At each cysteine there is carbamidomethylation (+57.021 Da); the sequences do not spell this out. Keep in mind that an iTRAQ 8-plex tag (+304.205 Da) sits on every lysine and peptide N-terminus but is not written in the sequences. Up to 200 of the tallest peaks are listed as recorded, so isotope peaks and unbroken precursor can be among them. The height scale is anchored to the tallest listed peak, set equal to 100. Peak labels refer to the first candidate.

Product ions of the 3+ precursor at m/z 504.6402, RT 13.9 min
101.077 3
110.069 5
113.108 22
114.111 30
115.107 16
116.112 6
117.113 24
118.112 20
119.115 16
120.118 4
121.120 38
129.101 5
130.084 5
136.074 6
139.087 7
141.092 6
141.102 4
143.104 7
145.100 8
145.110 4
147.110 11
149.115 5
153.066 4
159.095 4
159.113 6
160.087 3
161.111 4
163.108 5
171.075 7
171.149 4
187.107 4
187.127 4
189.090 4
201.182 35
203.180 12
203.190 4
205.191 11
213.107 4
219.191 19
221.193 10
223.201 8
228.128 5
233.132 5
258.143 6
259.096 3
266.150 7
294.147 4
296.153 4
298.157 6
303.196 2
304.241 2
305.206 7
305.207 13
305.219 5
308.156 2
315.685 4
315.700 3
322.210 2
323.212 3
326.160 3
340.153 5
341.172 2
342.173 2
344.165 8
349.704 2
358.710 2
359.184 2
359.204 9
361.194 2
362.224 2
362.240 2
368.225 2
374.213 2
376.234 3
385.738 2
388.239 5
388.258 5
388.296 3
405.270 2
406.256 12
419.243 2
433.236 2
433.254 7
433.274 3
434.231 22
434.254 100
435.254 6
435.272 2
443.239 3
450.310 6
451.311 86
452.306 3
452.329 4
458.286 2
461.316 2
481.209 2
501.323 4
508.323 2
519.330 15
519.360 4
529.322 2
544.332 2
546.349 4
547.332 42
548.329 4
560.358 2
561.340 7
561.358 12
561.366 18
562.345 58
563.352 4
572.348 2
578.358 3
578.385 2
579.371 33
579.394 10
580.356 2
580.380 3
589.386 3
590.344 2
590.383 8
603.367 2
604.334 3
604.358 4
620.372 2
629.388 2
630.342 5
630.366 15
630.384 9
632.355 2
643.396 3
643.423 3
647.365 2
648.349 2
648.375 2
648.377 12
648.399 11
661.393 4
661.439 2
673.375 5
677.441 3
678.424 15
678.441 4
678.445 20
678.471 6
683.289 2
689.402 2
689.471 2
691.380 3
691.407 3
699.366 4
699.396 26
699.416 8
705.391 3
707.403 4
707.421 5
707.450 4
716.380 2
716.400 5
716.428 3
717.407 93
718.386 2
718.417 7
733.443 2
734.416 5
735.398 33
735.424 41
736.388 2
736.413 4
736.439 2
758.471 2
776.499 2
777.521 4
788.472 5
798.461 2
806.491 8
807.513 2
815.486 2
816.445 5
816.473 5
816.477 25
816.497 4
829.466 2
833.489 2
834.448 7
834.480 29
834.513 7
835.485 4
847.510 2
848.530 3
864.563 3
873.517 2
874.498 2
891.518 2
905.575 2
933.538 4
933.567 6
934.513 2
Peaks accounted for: 113.108 reporter | 114.111 reporter | 115.107 reporter | 116.112 reporter | 117.113 reporter | 118.112 reporter | 119.115 reporter | 120.118 reporter | 121.120 reporter | 159.113 SV-CO internal | 171.075 TS-H2O internal | 187.107 SV internal | 189.090 TS internal | 305.207 intact tag | 406.256 a1 | 434.254 b1 | 435.254 b1 13C | 451.311 y1 | 519.330 a2 | 529.322 b2-H2O | 547.332 b2 | 548.329 b2 13C | 561.366 y2-H2O | 562.345 y2-NH3 | 563.352 y2-NH3 13C | 579.371 y2 | 580.380 y2 13C | 620.372 a3 | 630.384 b3-H2O | 648.377 b3 | 661.393 y3-NH3 | 678.445 y3 | 707.421 a4 | 717.407 b4-H2O | 718.417 b4-H2O 13C | 735.424 b4 | 736.439 b4 13C | 777.521 y4 | 806.491 a5 | 816.477 b5-H2O | 834.480 b5 | 835.485 b5 13C | 847.510 y5-NH3 | 864.563 y5 | 933.567 b6
Best candidate: ELTSVVQK
Confidence: almost certain
Close rivals: none
Modifications: only the fixed ones; Elemental formula: C53[13C]14H118N16[15N]2O20; Monoisotopic mass: 1510.9180 Da; Precursor mass error: -12.7 ppm; Backbone bonds with an ion: 7 of 7; Order not shown by the fragments: none

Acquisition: organism=Arachis hypogaea. Sample details: run type: fraction series; material: shell; extract: high-pH reversed-phase peptide fraction; itraq channels: mixed treatment conditions. The proteins underwent trypsin digestion. The peptides were measured on TripleTOF 5600.